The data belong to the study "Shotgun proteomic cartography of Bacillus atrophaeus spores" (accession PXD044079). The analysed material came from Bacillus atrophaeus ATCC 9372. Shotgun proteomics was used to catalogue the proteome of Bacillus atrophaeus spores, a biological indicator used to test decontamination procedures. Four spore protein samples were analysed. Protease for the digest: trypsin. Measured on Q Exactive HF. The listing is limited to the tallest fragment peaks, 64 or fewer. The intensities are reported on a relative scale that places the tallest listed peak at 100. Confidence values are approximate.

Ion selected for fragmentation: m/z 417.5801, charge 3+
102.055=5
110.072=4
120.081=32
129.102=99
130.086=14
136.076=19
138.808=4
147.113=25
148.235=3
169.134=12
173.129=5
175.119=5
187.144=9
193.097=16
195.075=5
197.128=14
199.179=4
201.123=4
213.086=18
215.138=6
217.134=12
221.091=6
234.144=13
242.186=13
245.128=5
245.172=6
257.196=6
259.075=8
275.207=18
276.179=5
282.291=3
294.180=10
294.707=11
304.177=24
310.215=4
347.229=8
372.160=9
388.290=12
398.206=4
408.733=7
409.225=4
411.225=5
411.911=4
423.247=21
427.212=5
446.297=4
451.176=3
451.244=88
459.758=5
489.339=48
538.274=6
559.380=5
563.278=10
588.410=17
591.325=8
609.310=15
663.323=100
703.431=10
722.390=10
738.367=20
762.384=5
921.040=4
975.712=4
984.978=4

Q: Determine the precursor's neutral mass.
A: With 1.00728 as the proton mass, (m/z − 1.00728) × 3 = 1249.718 Da.

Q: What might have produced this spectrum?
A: RFFPDVTLKK (near certain)

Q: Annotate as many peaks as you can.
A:
* 663.323 = b5
* 129.102 = y1-18
* 451.244 = b3
* 489.339 = y4
* 120.081 = imm(F)
* 147.113 = y1
* 304.177 = b2
* 423.247 = a3
* 275.207 = y2
* 213.086 = int(PD)
* 588.410 = y5
* 197.128 = int(TL-18)
* 130.086 = y1-17
* 242.186 = int(LK)
* 388.290 = y3
* 217.134 = int(FP-28)
* 294.707 = y5^2
* 703.431 = y6
* 187.144 = int(TL-28)
* 257.196 = y2-18
* 215.138 = int(TL)
* 245.172 = y4^2
* 762.384 = b6
* 173.129 = int(VT-28)
* 276.179 = a2
* 245.128 = int(FP)
* 201.123 = int(VT)

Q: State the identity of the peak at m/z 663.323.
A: The peak at m/z 663.323 comes from b5, that is, the first 5 residues (RFFPD), charge 1+.